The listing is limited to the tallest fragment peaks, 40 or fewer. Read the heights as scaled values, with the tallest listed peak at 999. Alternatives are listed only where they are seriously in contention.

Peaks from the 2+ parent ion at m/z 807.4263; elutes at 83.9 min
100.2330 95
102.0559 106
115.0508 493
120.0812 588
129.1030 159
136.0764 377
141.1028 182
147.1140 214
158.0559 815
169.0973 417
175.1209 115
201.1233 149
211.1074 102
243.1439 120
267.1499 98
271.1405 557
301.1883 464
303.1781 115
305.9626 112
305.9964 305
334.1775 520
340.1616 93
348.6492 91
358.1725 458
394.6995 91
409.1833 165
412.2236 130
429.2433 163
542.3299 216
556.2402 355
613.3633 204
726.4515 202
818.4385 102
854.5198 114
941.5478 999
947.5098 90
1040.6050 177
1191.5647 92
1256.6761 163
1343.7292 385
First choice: [Carbamyl]-NISSEVSQLAIQGPK
Assignment confidence: good, 90%
PTMs: carbamylation on the N-terminus
Molecular formula: C68H116N20O25
Theoretical neutral mass: 1612.8420 Da
Intensity explained: 60%
Bonds covered: 12 of 14
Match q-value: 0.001
Protein match: Multifunctional fusion protein (gcvTPA, Q186L1)
Protein positions: 139-153
Observed mass: 1612.838 Da
Stretches of unproven order: S4-E5, G13-P14
Peak labels: 102.0559 (E immonium), 129.1030 (y1-H2O), 147.1140 (y1), 158.0559 (b1), 201.1233 (internal IS), 243.1439 (a2), 271.1405 (b2), 301.1883 (y3), 340.1616 (b3-H2O), 358.1725 (b3), 412.2236 (y4-NH3), 429.2433 (y4), 542.3299 (y5), 556.2402 (b5-H2O), 613.3633 (y6), 726.4515 (y7), 854.5198 (y8), 941.5478 (y9), 1040.6050 (y10), 1256.6761 (y12), 1343.7292 (y13)

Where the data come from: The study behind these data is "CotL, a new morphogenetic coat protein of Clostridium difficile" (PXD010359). The sample was obtained from Clostridioides difficile 630. Sample conditions: strain: 630; material: spores; extract: total spore proteins, urea 8 M. The proteins were cleaved with trypsin. Fragmentation was carried out by HCD, with Q Exactive HF as the instrument.